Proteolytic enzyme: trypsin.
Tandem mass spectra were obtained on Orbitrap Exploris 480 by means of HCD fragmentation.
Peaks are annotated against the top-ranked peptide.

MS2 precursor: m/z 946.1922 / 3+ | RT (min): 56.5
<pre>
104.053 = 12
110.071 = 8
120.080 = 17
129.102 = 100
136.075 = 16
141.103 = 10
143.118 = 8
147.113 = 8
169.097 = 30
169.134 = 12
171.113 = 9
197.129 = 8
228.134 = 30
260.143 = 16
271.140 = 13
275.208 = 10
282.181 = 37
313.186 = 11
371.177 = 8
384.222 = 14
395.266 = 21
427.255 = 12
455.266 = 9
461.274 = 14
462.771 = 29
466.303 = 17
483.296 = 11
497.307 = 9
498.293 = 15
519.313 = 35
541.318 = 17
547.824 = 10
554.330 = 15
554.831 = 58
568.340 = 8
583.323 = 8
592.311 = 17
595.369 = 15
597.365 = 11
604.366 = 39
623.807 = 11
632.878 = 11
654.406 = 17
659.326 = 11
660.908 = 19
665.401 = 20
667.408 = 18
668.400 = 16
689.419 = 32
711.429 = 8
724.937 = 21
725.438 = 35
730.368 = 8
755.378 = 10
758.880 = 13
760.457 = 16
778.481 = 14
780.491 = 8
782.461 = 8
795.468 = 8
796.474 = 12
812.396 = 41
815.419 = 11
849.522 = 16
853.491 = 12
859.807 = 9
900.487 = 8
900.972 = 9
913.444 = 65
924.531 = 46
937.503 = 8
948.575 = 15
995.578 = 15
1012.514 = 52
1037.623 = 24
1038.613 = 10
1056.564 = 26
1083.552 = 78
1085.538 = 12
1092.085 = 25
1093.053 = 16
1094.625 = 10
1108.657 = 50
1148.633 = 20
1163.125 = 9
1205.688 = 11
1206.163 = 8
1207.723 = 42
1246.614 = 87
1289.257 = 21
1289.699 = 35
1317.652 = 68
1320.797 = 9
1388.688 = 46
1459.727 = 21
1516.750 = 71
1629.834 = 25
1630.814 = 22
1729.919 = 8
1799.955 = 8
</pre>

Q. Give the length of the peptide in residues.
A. It contains 29 residues.

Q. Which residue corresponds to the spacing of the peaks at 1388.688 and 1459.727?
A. Peak-to-peak difference 71.039; matches alanine (A), residue mass 71.037.

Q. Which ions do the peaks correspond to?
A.
147.113  y1+
275.208  y2+
461.274  y4+
592.311  y5+
755.378  y6+
812.396  y7+
913.444  y8+
1012.514  y9+
1083.552  y10+
1246.614  y11+
623.807  y11++
1317.652  y12+
659.326  y12++
1388.688  y13+
1459.727  y14+
730.368  y14++
1516.750  y15+
758.880  y15++
1629.834  y16+
815.419  y16++
1799.955  y18+
1056.564  y22++
1092.085  y23++
1148.633  y24++
859.807  y27+++
260.143  b2+
541.318  b5+
654.406  b6+
725.438  b7+
782.461  b8+
853.491  b9+
427.255  b9++
924.531  b10+
462.771  b10++
1037.623  b11+
519.313  b11++
1108.657  b12+
554.831  b12++
1207.723  b13+
604.366  b13++
1320.797  b14+
660.908  b14++
689.419  b15++
724.937  b16++
760.457  b17++
129.102  y1-H2O+
141.103  int. PA-CO
143.118  int. AV-CO
169.097  int. PA
171.113  int. AV
271.140  int. AGAA
282.181  int. PAI
313.186  int. IAGA
395.266  int. PAII
466.303  int. PAIIA
104.053  immonium M
136.075  immonium Y

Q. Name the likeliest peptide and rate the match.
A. KMPAIIAGAAIAVLGAAAYAVTGYMGEKK, confident, 99%